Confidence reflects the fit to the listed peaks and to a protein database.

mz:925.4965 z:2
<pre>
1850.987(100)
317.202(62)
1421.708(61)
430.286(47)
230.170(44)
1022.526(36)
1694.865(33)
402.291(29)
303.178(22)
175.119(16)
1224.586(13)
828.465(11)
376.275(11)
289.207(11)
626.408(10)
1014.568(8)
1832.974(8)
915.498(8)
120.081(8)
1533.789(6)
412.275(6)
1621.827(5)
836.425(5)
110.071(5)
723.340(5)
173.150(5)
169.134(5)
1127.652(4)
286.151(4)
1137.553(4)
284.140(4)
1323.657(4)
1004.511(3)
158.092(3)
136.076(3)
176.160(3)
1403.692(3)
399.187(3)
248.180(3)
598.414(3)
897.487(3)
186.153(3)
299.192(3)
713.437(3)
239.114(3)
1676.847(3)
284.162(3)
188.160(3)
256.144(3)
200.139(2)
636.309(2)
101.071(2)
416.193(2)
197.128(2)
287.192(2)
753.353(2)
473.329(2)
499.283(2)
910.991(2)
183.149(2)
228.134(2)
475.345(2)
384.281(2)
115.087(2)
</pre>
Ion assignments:
mz,ion
317.202,b1
430.286,b2
230.170,intact tag
1022.526,y9
402.291,a2
303.178,y2
175.119,y1
1224.586,y11
828.465,b6
289.207,a1
626.408,b4
1014.568,b8
915.498,b7
120.081,immonium F
1533.789,y14
412.275,b2-H2O
836.425,y7
723.340,y6
169.134,internal-PV-CO
1127.652,b9
286.151,y2-NH3
1137.553,y10
1323.657,y12
1004.511,y9-H2O
158.092,y1-NH3
1403.692,y13-NH3
399.187,internal-PVSD
598.414,a4
897.487,b7-H2O
713.437,b5
284.162,internal-PVS
636.309,y5
101.071,immonium Q
197.128,internal-PV
Best candidate: (+229.16)-SLPVSDSVLSGFEQR (confidence 99%)
Modified residues: a TMT 6/10/11-plex tag on the N-terminus | Bonds covered: 12 of 14 | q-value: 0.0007 | Source protein: Complement component C8 gamma chain (C8G, P07360) | Protein positions: 154-168 | Protein's organism: Homo sapiens | Observed mass: 1848.978 Da | Residues whose order the peaks leave open: G11-E13

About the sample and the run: The sample originates from Homo sapiens. The protease here was trypsin. Data were collected on Q Exactive HF-X. Processing: isotope clusters collapsed and converted to charge 1; other peaks left as measured.